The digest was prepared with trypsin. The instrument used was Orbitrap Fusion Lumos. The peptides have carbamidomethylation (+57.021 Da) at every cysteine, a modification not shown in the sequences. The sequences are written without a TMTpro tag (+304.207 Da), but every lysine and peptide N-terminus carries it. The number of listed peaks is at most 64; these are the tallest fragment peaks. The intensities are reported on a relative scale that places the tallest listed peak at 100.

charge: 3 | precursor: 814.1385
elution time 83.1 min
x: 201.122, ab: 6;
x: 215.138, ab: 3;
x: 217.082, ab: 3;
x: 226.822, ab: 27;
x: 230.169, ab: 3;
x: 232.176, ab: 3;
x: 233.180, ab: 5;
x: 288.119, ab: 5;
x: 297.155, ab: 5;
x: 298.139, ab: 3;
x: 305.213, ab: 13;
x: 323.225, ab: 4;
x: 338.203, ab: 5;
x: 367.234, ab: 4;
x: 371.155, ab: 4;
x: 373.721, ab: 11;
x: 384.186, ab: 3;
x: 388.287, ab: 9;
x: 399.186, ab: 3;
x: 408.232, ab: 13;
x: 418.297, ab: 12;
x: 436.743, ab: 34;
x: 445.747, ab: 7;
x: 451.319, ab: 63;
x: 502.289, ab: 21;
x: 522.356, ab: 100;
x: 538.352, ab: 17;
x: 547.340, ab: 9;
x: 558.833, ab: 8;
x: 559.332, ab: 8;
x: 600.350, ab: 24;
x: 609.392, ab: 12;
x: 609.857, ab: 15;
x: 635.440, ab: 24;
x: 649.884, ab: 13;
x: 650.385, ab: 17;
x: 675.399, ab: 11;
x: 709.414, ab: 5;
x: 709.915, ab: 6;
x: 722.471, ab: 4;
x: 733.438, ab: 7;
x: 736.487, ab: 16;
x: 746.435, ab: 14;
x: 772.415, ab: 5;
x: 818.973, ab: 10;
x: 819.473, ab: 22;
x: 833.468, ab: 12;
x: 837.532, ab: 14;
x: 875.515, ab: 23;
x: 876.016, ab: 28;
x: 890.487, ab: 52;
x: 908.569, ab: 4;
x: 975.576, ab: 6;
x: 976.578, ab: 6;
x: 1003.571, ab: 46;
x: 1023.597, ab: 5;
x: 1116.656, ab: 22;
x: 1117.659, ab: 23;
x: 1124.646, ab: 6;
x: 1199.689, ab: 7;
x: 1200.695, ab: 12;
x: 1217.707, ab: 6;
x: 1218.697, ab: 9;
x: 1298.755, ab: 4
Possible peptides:
1. LEQASGLITVTDATTLAK: probable, 90%
Formula: C95[13C]14H188N22[15N]4O35
Error: -5.9 ppm
Matched intensity: 55%
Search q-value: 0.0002
Measured neutral mass: 2439.394 Da
Ions assigned: y1 +K = 451.319 | y2 +A = 522.356 | y3 +L = 635.440 | y4 +T = 736.487 | y5 +T = 837.532 | y6 +A = 908.569 | y7 +D = 1023.597 | y8 +T = 1124.646 | b1 +L = 418.297 | b2 +E = 547.340 | b3 +Q = 675.399 | b4 +A = 746.435 | b5 +S = 833.468 | b6 +G = 890.487 | b7 +L = 1003.571 | b8 +I = 1116.656 | b9 +T = 1217.707 | b9-H2O = 1199.689 | b10-H2O = 1298.755 | a7 = 975.576 | int TV = 201.122 | int IT = 215.138 | int TD = 217.082 | int TDA = 288.119 | cleaved tag = 305.213 | a7 isotope = 976.578 | b8 isotope = 1117.659